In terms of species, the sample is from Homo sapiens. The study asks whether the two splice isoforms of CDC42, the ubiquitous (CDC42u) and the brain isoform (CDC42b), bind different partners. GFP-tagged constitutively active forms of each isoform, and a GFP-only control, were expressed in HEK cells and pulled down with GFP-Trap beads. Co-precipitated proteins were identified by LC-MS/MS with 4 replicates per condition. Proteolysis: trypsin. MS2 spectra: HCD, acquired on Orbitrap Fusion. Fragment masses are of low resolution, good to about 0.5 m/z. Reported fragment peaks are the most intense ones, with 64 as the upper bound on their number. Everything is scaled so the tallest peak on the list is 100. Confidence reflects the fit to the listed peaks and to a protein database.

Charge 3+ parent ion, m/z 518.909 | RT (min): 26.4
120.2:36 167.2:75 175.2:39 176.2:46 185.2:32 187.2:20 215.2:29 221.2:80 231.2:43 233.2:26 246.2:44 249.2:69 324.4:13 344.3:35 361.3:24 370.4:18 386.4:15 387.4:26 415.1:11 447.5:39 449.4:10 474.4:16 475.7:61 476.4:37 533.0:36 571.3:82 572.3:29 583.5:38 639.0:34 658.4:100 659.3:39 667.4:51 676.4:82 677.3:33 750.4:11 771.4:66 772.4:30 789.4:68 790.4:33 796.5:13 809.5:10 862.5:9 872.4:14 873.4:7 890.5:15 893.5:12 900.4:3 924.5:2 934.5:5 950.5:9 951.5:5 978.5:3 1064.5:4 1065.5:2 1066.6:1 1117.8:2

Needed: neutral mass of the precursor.
It is 1553.705 Da, since (m/z − 1.00728) × 3 gives that value.

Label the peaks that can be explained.
175.2 y1
361.3 y2
474.4 y3
370.4 y5²⁺
796.5 y6
893.5 y7
447.5 y7²⁺
950.5 y8
475.7 y8²⁺
1064.5 y9
533.0 y9²⁺
583.5 y10²⁺
233.2 a2
951.5 y8 13C
1065.5 y9 13C

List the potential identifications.
1) EMETNGPGHQLWR - 0.99